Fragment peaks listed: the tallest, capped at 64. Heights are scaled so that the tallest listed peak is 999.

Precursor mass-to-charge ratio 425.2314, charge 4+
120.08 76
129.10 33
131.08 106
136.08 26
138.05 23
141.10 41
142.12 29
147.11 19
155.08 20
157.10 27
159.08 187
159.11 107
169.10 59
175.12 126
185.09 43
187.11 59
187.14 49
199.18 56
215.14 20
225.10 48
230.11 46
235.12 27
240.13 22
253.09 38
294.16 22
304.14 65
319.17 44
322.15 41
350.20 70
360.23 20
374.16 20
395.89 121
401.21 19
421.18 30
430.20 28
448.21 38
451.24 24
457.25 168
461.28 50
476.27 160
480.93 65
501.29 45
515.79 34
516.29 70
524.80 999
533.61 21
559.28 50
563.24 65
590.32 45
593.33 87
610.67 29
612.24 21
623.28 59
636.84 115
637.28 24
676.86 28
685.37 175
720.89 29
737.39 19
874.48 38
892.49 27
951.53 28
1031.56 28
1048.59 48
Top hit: VSAAPSHPPLSPRPER (very strong)
Modifications: none
Molecular formula: C74H120N24O22
Matched intensity: 75%
Bond coverage: 10 of 15
Protein match: C2 NT-type domain-containing protein (AXG93_2884s1090, A0A176WNA3)
Location: 290-305
Residues whose order the peaks leave open: P9-R13, P14-E15
Fragment assignments: 131.08 (internal SA-CO), 157.10 (internal PS-CO), 159.08 (internal SA), 159.11 (a2), 169.10 (b2-H2O), 175.12 (y1), 185.09 (internal PS), 187.11 (b2), 225.10 (internal SH), 230.11 (internal SAA), 235.12 (internal HP), 240.13 (b3-H2O), 304.14 (internal PSH-H2O), 319.17 (y5-NH3(2+)), 322.15 (internal PSH), 350.20 (y9(3+)), 395.89 (y10(3+)), 401.21 (y3), 457.25 (y12(3+)), 476.27 (y8(2+)), 480.93 (y13(3+)), 515.79 (y9-H2O(2+)), 516.29 (y9-NH3(2+)), 524.80 (y9(2+)), 533.61 (y15(3+)), 593.33 (y10(2+)), 636.84 (y11(2+)), 676.86 (y12-NH3(2+)), 685.37 (y12(2+)), 720.89 (y13(2+)), 951.53 (y8), 1031.56 (y9-NH3), 1048.59 (y9)

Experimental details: Derived from Marchantia polymorpha. Enzyme: trypsin. MS2 spectra: HCD, acquired on Orbitrap Exploris 480.